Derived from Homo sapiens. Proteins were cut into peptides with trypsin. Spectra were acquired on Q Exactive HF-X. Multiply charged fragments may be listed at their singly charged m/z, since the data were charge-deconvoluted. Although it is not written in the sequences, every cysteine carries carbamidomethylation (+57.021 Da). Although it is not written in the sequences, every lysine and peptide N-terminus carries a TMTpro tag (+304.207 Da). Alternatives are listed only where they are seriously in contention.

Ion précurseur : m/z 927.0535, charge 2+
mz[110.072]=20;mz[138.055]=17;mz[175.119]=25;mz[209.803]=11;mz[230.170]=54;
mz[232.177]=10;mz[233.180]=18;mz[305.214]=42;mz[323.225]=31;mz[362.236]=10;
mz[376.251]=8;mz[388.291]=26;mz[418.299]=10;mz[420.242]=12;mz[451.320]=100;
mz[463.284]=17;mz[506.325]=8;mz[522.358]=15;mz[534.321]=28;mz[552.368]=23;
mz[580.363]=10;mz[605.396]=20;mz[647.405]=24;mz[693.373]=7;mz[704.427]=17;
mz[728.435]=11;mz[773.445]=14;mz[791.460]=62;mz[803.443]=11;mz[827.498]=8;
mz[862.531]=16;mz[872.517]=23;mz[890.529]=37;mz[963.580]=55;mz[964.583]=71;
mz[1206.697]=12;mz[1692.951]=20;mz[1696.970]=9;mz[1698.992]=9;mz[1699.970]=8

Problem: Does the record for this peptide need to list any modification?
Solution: No, nothing to report.

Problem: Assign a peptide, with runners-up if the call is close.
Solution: GTALGSVPGGSITK
Probability correct: 0.99
Could also be: none close

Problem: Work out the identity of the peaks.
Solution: 305.214 cleaved tag, 362.236 b1, 451.320 y1, 463.284 b2, 506.325 a3, 534.321 b3, 552.368 y2, 647.405 b4, 704.427 b5, 773.445 b6-H2O, 791.460 b6, 862.531 a7, 872.517 b7-H2O, 890.529 b7, 963.580 y7, 1206.697 y10

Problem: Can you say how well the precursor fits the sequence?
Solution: With a calculated m/z of 927.0530, the error comes to +0.5 ppm.

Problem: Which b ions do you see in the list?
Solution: b1, b2, b3, b4, b5, b6 and b7.